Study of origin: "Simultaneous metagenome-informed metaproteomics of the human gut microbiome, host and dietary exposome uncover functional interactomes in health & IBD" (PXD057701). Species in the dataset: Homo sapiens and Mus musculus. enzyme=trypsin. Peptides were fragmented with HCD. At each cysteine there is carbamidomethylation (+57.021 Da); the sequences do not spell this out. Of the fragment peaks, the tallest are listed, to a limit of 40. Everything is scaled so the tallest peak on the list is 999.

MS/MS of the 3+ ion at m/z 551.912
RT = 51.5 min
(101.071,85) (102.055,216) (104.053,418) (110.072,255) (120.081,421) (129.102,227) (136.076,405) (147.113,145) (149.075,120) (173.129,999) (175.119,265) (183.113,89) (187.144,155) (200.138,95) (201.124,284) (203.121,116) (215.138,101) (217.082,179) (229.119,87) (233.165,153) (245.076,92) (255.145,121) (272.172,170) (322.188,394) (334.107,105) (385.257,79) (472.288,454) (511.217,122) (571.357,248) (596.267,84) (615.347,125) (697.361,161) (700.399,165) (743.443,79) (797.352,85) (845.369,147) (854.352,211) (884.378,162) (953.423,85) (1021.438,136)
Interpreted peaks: 175.119 (y1 +R); 322.188 (y2 +F); 797.352 (y7); 884.378 (y8 +S); 1021.438 (y9 +H); 511.217 (y9++); 201.124 (b2 +SL); 183.113 (b2-H2O); 173.129 (a2); 217.082 (DT internal); 334.107 (SDM internal); 104.053 (M immonium); 110.072 (H immonium); 120.081 (F immonium)
Top hit: SLSDMVHSDTSGDFR
How sure: very likely
Close rivals: none close
Elemental formula: C67H104N20O27S; Cleavages seen: 6 of 14; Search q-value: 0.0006; Organism: Mus musculus; Precursor neutral mass: 1652.714 Da